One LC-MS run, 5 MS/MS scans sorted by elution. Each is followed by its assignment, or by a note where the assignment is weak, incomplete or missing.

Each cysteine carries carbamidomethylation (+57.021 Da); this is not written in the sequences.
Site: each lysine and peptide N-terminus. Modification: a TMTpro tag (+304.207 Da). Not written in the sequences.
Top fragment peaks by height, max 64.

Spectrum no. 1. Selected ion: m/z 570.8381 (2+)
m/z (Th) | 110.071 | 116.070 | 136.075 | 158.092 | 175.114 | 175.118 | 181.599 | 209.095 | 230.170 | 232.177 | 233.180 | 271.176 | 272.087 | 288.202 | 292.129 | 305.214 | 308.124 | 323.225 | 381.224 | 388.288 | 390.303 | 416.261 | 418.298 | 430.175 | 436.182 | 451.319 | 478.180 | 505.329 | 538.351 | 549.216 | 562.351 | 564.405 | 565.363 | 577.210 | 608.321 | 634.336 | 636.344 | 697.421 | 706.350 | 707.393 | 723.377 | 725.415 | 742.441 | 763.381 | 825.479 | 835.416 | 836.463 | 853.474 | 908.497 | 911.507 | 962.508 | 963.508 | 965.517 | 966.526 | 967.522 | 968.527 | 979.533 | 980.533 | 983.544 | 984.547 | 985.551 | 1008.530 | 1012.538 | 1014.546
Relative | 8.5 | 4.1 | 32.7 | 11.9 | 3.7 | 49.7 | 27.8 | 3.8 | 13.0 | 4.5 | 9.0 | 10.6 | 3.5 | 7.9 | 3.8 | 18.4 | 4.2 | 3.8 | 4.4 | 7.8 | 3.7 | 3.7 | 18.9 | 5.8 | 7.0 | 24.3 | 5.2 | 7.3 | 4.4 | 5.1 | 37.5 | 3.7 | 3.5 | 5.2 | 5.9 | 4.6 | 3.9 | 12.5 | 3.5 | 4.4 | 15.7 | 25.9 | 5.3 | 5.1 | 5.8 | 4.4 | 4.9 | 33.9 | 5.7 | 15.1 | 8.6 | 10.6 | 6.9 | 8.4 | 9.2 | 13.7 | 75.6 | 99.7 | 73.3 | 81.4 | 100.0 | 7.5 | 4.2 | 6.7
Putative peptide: LSGYQLR
How sure: 0.85
Lower-ranked matches: anything else - 0.15
PTMs: only the fixed ones; Formula: C45[13C]7H86N12[15N]2O14; Theoretical neutral mass: 1139.6623 Da
Fragment assignments: y1 = 175.12, b3 = 562.35, b5 = 853.47, Imm-Y = 136.08, b4 = 725.42, b1 = 418.30, intact tag = 305.21, y6 = 723.38, a4 = 697.42, y1-NH3 = 158.09, y2-NH3 = 271.18, y2 = 288.20, b2 = 505.33, int. SGYQ = 436.18, a5 = 825.48, int. SGY = 308.12, y5 = 636.34, y3 = 416.26, a1 = 390.30, y6-NH3 = 706.35

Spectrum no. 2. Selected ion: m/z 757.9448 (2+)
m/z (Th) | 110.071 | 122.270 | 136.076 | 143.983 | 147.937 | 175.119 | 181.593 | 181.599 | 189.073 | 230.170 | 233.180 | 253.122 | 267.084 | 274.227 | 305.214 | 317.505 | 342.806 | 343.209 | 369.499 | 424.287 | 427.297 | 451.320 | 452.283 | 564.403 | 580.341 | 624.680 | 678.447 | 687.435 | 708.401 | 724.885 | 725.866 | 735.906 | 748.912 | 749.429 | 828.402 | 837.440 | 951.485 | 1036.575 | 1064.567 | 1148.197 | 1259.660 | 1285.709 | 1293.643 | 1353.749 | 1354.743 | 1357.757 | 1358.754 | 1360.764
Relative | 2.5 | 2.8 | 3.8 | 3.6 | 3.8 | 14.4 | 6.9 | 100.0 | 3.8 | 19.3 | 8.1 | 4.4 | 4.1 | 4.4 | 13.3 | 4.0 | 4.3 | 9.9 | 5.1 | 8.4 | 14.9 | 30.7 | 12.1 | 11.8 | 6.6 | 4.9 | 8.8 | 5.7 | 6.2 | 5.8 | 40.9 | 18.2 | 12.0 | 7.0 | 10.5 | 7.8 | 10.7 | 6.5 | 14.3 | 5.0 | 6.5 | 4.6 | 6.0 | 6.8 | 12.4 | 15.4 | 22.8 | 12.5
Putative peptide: FQQENLK
How sure: 0.90
PTMs: only the fixed ones; Formula: C56[13C]14H113N13[15N]4O19; Theoretical neutral mass: 1513.8750 Da
Fragment assignments: y1 = 451.32, b6 = 1064.57, intact tag = 305.21, b1 = 452.28, y2 = 564.40, b5 = 951.49, y3 = 678.45, a1 = 424.29, b4 = 837.44, p-NH3^2+ = 749.43, b2 = 580.34, a6 = 1036.58, b3 = 708.40

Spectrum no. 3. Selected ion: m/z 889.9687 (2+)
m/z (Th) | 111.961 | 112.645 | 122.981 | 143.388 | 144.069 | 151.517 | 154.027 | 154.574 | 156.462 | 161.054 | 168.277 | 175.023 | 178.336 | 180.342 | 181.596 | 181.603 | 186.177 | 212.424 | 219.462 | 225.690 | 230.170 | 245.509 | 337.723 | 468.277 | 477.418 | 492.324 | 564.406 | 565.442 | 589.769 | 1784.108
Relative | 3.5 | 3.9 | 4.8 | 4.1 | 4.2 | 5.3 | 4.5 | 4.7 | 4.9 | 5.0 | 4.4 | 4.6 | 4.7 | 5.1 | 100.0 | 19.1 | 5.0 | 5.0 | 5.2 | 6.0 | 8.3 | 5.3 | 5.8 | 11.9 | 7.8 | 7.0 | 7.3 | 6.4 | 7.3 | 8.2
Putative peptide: no confident match

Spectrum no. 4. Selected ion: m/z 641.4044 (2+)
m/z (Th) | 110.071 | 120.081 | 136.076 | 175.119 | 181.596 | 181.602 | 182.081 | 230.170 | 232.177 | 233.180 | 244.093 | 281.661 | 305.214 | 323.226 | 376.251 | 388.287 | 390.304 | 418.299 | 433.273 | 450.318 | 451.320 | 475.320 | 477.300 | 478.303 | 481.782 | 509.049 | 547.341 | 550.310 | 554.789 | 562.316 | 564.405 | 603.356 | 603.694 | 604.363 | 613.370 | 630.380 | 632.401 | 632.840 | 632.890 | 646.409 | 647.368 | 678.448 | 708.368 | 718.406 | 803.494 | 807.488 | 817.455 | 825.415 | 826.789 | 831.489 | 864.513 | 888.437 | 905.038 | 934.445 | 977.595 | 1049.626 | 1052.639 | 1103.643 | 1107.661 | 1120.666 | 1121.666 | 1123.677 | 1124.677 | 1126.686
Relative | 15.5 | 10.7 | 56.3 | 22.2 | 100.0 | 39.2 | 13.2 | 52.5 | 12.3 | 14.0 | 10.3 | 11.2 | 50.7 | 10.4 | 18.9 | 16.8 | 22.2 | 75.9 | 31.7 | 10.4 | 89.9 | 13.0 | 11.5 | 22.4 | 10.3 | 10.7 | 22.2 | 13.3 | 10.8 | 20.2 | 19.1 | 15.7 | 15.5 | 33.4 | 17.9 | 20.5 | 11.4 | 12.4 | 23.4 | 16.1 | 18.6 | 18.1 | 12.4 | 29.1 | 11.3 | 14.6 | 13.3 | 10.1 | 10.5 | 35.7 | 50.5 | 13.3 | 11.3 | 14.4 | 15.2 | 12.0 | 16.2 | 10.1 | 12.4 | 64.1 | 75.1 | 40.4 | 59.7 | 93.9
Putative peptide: none found

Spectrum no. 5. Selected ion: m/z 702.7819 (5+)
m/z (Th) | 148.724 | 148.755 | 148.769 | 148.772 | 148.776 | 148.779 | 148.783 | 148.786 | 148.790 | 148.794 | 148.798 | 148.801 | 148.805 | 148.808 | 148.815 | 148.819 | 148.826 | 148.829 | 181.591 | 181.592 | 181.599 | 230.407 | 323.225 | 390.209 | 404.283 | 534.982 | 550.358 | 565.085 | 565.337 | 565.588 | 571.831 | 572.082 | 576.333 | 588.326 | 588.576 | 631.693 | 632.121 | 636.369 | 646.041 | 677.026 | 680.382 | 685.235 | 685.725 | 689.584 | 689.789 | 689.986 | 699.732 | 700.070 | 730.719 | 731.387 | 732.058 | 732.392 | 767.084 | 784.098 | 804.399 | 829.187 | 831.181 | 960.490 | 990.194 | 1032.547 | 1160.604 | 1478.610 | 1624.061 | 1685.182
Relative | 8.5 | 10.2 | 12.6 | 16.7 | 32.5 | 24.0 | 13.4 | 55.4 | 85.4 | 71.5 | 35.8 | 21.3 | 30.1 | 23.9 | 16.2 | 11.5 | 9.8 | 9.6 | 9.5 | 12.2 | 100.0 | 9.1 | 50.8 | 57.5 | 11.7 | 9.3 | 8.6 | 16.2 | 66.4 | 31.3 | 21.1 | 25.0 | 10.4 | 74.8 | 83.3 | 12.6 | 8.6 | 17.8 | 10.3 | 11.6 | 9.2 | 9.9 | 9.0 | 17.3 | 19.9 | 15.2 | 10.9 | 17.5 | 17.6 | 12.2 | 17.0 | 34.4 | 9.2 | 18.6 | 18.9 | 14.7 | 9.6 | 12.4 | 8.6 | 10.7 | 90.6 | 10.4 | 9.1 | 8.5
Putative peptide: no confident match

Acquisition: Sample from Mus musculus. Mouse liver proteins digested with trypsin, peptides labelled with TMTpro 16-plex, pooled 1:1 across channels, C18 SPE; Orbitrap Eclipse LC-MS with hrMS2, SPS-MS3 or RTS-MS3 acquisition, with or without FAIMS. The proteins underwent trypsin digestion. MS instrument: Orbitrap Eclipse | fragmentation: HCD.